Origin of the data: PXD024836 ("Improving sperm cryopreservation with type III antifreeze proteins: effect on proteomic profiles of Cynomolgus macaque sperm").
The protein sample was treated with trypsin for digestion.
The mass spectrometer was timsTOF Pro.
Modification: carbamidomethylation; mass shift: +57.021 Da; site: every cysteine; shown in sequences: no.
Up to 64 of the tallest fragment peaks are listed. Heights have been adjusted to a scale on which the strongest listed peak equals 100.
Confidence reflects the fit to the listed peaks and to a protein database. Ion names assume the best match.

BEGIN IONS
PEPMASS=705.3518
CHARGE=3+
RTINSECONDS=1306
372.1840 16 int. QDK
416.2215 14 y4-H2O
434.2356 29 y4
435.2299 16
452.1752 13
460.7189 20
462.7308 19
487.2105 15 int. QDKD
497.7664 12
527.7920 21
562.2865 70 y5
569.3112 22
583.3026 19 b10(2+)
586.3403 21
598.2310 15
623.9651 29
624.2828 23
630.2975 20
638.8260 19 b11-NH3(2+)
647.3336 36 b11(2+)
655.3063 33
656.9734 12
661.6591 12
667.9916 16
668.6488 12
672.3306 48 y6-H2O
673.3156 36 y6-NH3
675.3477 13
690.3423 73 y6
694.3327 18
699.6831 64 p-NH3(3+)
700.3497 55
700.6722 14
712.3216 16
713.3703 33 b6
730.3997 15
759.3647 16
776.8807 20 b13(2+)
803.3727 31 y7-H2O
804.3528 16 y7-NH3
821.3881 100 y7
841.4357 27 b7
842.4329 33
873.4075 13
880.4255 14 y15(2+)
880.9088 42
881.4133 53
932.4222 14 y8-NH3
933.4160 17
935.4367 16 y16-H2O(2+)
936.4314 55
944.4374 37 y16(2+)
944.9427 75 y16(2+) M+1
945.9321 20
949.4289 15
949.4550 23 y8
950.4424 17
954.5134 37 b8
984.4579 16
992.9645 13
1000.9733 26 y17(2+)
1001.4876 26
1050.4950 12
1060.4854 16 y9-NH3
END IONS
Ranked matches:
#1 LLQDKDQLT(-h2o)QQMQQGTTR (highly likely, 90%)
Modifications: dehydration on T9 | Calculated mass: 2113.0586 Da | Precursor mass error: -11.8 ppm | Matched intensity: 54% | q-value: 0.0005 | Neutral mass: 2113.034 Da | Order taken from the database: D4-D6, T9-Q10, G15-R18